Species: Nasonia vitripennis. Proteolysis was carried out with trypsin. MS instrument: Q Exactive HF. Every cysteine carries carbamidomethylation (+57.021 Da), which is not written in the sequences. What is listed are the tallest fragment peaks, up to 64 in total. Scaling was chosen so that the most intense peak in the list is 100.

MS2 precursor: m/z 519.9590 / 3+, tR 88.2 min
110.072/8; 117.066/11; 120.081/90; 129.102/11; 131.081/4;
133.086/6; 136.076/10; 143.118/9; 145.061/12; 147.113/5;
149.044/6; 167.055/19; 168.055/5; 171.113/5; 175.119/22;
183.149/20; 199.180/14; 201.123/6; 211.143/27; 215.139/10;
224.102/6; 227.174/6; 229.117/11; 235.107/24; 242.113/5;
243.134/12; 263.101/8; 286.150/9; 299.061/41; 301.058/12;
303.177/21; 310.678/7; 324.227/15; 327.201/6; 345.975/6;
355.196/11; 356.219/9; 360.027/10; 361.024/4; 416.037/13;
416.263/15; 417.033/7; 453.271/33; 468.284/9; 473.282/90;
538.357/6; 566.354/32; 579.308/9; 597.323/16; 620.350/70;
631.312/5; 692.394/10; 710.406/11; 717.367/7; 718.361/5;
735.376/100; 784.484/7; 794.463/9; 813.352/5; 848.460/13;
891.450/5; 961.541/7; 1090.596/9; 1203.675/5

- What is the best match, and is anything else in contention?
  GSPLIELIDFGIQR, 99%

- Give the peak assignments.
  117.066 [a2] | 120.081 [F immonium] | 143.118 [internal GI-CO] | 145.061 [b2] | 171.113 [internal GI] | 175.119 [y1] | 183.149 [internal PL-CO] | 199.180 [internal LI-CO] | 201.123 [internal ID-CO] | 211.143 [internal PL] | 215.139 [internal IE-CO] | 224.102 [b3-H2O] | 227.174 [internal LI] | 229.117 [internal ID] | 235.107 [internal DF-CO] | 242.113 [b3] | 243.134 [internal IE] | 263.101 [internal DF] | 286.150 [y2-NH3] | 303.177 [y2] | 310.678 [y5²⁺] | 324.227 [internal PLI] | 327.201 [a4] | 355.196 [b4] | 356.219 [internal LIE] | 416.263 [y3] | 453.271 [internal PLIE] | 468.284 [b5] | 473.282 [y4] | 566.354 [internal PLIEL] | 579.308 [b6-H2O] | 597.323 [b6] | 620.350 [y5] | 692.394 [b7-H2O] | 710.406 [b7] | 717.367 [y6-H2O] | 735.376 [y6] | 848.460 [y7] | 961.541 [y8] | 1090.596 [y9] | 1203.675 [y10]

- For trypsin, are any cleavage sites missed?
  No missed sites.

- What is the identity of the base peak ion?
  The peak at m/z 735.376 is the ion y6, which here means the last 6 residues (DFGIQR), charge 1+.

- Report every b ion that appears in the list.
  b2, b3, b4, b5, b6 and b7.

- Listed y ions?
  y1, y2, y3, y4, y5, y6, y7, y8, y9 and y10.